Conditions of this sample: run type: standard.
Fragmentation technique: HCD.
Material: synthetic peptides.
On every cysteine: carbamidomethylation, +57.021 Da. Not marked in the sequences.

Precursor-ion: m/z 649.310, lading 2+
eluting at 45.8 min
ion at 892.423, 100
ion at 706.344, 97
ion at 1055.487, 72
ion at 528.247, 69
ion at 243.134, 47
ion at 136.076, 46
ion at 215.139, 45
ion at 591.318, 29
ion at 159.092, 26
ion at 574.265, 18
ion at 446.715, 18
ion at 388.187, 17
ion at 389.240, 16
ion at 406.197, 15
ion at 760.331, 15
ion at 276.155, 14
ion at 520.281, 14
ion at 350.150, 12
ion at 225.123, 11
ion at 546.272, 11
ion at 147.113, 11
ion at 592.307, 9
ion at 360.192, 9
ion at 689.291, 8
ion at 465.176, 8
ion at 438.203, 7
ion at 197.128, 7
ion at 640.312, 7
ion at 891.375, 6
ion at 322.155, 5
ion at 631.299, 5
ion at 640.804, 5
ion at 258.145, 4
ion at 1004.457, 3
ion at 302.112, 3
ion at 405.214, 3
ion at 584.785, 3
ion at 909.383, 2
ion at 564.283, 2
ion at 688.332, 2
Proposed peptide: ELYWDAMLEK
Reliability: 99%
Mods: none
Fragment ions: 147.113 y1+ | 276.155 y2+ | 389.240 y3+ | 520.281 y4+ | 591.318 y5+ | 706.344 y6+ | 892.423 y7+ | 446.715 y7++ | 1055.487 y8+ | 528.247 y8++ | 584.785 y9++ | 243.134 b2+ | 406.197 b3+ | 909.383 b7+ | 258.145 y2-H2O+ | 688.332 y6-H2O+ | 438.203 y7-NH3++ | 225.123 b2-H2O+ | 388.187 b3-H2O+ | 574.265 b4-H2O+ | 689.291 b5-H2O+ | 760.331 b6-H2O+ | 891.375 b7-H2O+ | 1004.457 b8-H2O+ | 215.139 a2+ | 640.804 precursor-NH3++ | 302.112 int(WD) | 322.155 int(YW-CO) | 350.150 int(YW) | 465.176 int(YWD) | 136.076 imm(Y) | 159.092 imm(W)